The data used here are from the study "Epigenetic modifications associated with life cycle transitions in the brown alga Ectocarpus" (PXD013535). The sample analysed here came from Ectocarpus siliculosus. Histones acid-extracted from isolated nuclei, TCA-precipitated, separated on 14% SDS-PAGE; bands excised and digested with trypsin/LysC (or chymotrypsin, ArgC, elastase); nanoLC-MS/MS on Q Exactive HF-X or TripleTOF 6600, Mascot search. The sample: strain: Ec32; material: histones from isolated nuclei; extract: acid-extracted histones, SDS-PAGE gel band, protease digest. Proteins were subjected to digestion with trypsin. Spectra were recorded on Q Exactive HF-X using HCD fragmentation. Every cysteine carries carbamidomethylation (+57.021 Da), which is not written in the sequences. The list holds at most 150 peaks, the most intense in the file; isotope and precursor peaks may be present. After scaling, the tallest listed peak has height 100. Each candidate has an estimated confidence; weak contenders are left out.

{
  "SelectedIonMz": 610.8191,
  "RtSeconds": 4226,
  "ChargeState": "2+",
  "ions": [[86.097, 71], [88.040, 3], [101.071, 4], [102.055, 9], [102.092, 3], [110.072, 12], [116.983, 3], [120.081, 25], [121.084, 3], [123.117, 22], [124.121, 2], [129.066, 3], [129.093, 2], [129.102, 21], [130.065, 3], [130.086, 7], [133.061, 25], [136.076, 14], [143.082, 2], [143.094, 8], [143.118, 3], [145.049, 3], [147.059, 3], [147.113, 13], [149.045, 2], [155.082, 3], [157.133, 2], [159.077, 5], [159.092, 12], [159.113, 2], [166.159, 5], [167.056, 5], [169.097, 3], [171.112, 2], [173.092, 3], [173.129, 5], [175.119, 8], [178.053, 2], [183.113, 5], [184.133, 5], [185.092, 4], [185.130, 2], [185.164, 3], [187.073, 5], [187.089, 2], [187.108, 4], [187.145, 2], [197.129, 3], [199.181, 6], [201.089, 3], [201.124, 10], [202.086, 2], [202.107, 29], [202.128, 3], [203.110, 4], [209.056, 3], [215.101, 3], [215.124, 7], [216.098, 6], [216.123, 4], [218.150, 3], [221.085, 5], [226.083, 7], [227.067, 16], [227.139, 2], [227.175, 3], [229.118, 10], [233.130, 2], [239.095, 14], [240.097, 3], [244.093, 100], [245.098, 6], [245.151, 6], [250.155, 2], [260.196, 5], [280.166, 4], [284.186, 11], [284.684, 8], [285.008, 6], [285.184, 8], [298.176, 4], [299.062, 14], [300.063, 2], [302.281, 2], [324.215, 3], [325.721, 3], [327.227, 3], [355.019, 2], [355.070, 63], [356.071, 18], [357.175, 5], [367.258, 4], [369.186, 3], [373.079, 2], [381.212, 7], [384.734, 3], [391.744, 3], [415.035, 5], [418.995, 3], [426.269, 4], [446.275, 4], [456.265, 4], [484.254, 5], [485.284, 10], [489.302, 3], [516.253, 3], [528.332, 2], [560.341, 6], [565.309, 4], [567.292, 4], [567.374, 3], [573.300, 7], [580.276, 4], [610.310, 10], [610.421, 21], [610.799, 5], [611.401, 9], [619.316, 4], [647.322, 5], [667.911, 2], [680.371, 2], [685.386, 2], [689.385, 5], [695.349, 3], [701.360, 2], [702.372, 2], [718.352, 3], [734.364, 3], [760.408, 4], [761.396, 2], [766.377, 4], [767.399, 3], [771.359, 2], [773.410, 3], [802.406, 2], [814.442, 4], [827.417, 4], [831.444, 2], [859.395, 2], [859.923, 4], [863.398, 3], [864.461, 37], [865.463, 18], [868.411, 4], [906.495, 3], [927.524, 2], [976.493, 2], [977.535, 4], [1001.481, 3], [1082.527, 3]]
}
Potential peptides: {"DQIPSLWYAK": 0.99}
Calculated monoisotopic mass: 1219.6237 Da
Explained intensity: 37%
Backbone bonds with an ion: 8 of 9
From protein: Serine-threonine kinase receptor-associated protein (EIF3i, D8LIC2)
Order not shown by the fragments: D1-Q2
Interpreted peaks: [(86.097, "Imm-L/I"), (88.040, "a1"), (101.071, "Imm-Q"), (129.102, "y1-H2O"), (130.086, "y1-NH3"), (136.076, "Imm-Y"), (147.113, "y1"), (159.092, "Imm-W"), (201.124, "y2-NH3"), (202.128, "y2-NH3 isotope"), (216.098, "a2"), (218.150, "y2"), (226.083, "b2-H2O"), (227.067, "b2-NH3"), (244.093, "b2"), (245.098, "b2 isotope"), (280.166, "internal-IPS-H2O"), (298.176, "internal-IPS"), (357.175, "b3"), (381.212, "y3"), (484.254, "internal-PSLW"), (567.292, "y4"), (647.322, "internal-PSLWY"), (680.371, "y5"), (718.352, "internal-PSLWYA"), (767.399, "y6"), (864.461, "y7"), (865.463, "y7 isotope"), (977.535, "y8")]